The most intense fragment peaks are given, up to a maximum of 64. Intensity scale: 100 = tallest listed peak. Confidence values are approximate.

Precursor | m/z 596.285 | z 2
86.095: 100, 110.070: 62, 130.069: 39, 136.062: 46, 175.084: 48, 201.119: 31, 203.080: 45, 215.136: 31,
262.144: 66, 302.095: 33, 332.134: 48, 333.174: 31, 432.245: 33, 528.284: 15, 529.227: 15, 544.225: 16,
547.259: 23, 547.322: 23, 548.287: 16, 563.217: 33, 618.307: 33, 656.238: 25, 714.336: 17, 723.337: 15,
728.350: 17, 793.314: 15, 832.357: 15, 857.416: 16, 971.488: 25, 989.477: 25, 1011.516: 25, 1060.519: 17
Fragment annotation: 262.144: y2 +DK | 333.174: y3 +A | 432.245: y4 +V | 618.307: y6 +AD | 989.477: y9 +EEL | 1060.519: y10 +A | 332.134: b3 +MAE | 86.095: imm. L/I
ID: MAEELADVADK, firm
Modifications: none
Chemical formula: C49H82N12O20S
Theoretical neutral mass: 1190.5489 Da
Matched intensity: 35%
Order not shown by the fragments: E4-L5, A6-D7, D10-K11

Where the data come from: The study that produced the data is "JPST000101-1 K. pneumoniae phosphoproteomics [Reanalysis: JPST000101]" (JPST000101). Sample origin: Klebsiella pneumoniae. Sample details: extract: phosphopeptide enrichment. The proteins underwent trypsin digestion. Instrument: TripleTOF 5600.